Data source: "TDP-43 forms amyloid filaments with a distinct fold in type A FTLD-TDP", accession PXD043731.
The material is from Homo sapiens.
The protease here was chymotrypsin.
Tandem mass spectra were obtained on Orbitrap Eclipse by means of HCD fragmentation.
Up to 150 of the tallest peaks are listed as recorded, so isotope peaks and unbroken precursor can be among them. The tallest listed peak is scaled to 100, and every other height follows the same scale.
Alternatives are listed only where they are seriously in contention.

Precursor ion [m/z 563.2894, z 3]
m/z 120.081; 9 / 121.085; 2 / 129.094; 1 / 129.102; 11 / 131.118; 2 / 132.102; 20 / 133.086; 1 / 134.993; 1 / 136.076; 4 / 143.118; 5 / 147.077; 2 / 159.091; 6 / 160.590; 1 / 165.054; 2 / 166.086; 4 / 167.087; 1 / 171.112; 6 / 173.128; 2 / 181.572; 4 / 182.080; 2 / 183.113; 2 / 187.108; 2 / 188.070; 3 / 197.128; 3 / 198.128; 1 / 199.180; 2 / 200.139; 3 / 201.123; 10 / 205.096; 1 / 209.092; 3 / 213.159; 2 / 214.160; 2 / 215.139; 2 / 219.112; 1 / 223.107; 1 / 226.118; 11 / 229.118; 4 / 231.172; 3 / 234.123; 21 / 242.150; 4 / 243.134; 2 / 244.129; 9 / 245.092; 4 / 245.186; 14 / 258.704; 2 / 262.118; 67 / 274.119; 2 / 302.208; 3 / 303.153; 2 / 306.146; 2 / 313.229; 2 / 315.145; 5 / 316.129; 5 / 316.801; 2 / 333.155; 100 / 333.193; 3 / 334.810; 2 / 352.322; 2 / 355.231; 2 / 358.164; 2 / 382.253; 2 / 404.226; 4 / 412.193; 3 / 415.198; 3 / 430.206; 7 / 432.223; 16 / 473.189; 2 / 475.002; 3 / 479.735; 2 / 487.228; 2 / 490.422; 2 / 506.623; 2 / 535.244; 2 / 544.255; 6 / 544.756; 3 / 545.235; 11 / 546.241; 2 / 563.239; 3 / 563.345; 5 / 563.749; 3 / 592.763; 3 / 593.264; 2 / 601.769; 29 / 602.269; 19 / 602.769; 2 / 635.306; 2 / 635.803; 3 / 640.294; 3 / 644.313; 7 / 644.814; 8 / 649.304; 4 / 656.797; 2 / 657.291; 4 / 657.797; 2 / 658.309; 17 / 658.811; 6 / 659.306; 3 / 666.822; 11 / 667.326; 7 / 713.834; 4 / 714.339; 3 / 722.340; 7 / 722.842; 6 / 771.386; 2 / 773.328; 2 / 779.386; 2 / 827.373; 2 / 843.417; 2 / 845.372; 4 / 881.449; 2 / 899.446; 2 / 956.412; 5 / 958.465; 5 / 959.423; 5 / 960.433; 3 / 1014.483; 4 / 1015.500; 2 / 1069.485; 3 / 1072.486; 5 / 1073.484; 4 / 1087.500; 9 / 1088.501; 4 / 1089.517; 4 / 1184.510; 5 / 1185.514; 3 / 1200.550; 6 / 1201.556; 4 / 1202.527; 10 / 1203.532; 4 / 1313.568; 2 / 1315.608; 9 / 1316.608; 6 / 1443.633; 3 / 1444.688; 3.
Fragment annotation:
  132.102 y1 +L
  245.186 y2 +I
  244.129 b2 +DK
  430.206 b3 +W
  545.235 b4 +D
  845.372 b7 +GKD
  958.465 b8 +L
  479.735 b8++
  1087.500 b9 +E
  544.255 b9++
  1202.527 b10 +D
  601.769 b10++
  1315.608 b11 +L
  658.309 b11++
  722.340 b12++ +Q
  355.231 y3-H2O
  226.118 b2-H2O
  412.193 b3-H2O
  827.373 b7-H2O
  1069.485 b9-H2O
  535.244 b9-H2O++
  1184.510 b10-H2O
  592.763 b10-H2O++
  649.304 b11-H2O++
  713.834 b12-NH3++
  473.189 internal DLED
  487.228 internal KWDG
  159.091 imm. W
  544.756 b9++ M+1
  546.241 b4 M+1
  593.264 b10-H2O++ M+1
  602.269 b10++ M+1
  602.769 b10++ M+2
  658.811 b11++ M+1
  714.339 b12-NH3++ M+1
  722.842 b12++ M+1
  1088.501 b9 M+1
  1185.514 b10-H2O M+1
  1203.532 b10 M+1
  1316.608 b11 M+1
Possible identities:
  DKWDGKDLEDLQIL | very strong
Calculated mass: 1686.8465 Da
Cleavages seen: 10 of 13
Protein match: Aconitate hydratase, mitochondrial (ACO2, Q99798)
Residues: 572-585
Organism: Homo sapiens